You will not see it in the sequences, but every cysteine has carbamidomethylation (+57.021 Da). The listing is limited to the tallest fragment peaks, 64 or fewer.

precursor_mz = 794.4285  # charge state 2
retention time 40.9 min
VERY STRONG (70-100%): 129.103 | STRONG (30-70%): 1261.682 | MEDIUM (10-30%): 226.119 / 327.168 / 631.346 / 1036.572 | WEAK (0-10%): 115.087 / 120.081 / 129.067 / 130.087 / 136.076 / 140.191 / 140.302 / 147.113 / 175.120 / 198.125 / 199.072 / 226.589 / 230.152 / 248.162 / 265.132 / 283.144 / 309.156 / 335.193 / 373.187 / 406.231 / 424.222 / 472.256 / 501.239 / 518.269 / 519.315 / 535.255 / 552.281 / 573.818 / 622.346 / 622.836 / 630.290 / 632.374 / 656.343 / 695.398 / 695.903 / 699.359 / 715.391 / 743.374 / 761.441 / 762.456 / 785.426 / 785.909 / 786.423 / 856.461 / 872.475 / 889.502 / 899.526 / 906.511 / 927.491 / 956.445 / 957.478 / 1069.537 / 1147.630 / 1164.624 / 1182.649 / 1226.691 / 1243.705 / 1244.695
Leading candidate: TN(-17.03)KPQFQEIIASTK
Certainty: leaning
Lower-ranked matches: n/a
Observed mass: 1586.842 Da
Fragment annotation: 147.113 = y1, 248.162 = y2, 335.193 = y3, 406.231 = y4, 519.315 = y5, 761.441 = y7, 889.502 = y8, 1036.572 = y9, 1164.624 = y10, 1261.682 = y11, 631.346 = y11²⁺, 695.398 = y12²⁺, 199.072 = b2, 327.168 = b3, 424.222 = b4, 552.281 = b5, 956.445 = b8, 1069.537 = b9, 129.103 = y1-H2O, 130.087 = y1-NH3, 230.152 = y2-H2O, 872.475 = y8-NH3, 573.818 = y10-H2O²⁺, 622.346 = y11-H2O²⁺, 622.836 = y11-NH3²⁺, 309.156 = b3-H2O, 535.255 = b5-NH3, 785.426 = p-H2O²⁺, 785.909 = p-NH3²⁺, 198.125 = internal-N(-17.03)K-CO, 226.119 = internal-N(-17.03)K, 373.187 = internal-PQF, 630.290 = internal-PQFQE, 743.374 = internal-PQFQEI, 120.081 = imm(F), 695.903 = y12²⁺ M+1

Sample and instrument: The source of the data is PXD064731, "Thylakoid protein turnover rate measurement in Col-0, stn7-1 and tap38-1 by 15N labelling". Sample organism: Arabidopsis thaliana. Recorded for this sample: strain: Col-0; genotype: wild type; treatment: 15N metabolic labelling. The protease used was trypsin. Note that the data were acquired on Orbitrap Exploris 240 with HCD fragmentation.